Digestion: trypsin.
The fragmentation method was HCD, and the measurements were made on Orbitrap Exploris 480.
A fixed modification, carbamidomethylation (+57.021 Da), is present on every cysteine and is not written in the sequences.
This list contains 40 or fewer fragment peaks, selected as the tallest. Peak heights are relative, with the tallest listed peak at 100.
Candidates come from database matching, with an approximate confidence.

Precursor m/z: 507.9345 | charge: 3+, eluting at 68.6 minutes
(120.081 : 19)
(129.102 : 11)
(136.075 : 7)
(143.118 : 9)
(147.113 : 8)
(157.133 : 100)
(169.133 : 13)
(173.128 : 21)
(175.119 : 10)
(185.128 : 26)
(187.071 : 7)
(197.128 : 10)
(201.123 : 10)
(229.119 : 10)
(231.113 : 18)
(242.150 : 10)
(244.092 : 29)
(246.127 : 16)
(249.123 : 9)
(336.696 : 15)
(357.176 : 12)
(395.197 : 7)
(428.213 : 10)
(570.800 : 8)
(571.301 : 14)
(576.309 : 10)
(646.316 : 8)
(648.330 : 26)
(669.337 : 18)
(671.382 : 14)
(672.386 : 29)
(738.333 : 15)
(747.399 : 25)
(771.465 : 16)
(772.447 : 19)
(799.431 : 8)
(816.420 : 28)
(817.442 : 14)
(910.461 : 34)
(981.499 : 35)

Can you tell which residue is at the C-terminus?
K = lysine.

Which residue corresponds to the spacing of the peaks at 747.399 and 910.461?
The gap amounts to 163.062; the matching residue is tyrosine (Y) at residue mass 163.063.

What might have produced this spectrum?
AIDAGLAYVTEDRK
Conf.: 0.99
Other possibilities: -

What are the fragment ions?
- 129.102: y1-18
- 136.075: immonium Y
- 147.113: y1
- 157.133: a2
- 173.128: int(VT-28)
- 185.128: b2
- 187.071: int(DA)
- 201.123: int(VT)
- 229.119: int(ID)
- 242.150: int(AGL)
- 244.092: int(DAG)
- 357.176: int(IDAG)
- 428.213: b5
- 576.309: y10^2
- 648.330: y5
- 669.337: y12^2
- 747.399: y6
- 910.461: y7
- 981.499: y8